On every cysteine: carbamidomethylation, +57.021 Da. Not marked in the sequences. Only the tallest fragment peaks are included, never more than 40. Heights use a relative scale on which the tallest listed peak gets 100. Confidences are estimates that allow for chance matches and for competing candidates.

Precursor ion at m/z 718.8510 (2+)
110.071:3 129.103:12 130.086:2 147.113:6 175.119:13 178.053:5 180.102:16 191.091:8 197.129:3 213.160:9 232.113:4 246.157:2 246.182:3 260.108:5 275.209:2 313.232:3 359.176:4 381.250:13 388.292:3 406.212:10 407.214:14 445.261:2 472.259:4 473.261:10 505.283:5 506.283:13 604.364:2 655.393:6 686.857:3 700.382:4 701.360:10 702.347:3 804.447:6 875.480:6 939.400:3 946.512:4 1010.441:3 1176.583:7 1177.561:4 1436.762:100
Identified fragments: 147.113 -> y1; 275.209 -> y2; 388.292 -> y3; 604.364 -> y5; 804.447 -> y7; 875.480 -> y8; 946.512 -> y9; 1176.583 -> y11; 129.103 -> y1-H2O; 130.086 -> y1-NH3; 197.129 -> b2-CH4SO; 686.857 -> p-CH4SO^2
Putative peptide: LM[+15.9949]DDAAAETDIKK (good, 90%)
Chemical formula: C59H101N15O24S
Monoisotopic mass: 1435.6865 Da
Precursor mass error: +0.7 ppm
Matched intensity: 17%
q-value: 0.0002
Species: Streptomyces rimosus
Neutral mass: 1435.687 Da

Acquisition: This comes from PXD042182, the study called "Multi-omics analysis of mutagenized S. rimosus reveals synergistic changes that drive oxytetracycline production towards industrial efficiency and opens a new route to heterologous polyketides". The sample originates from Streptomyces rimosus subsp. rimosus. Conditions of this sample: material: cells. Protease: trypsin. These spectra were measured on Q Exactive HF. Multiply charged fragments may be listed at their singly charged m/z, since the data were charge-deconvoluted.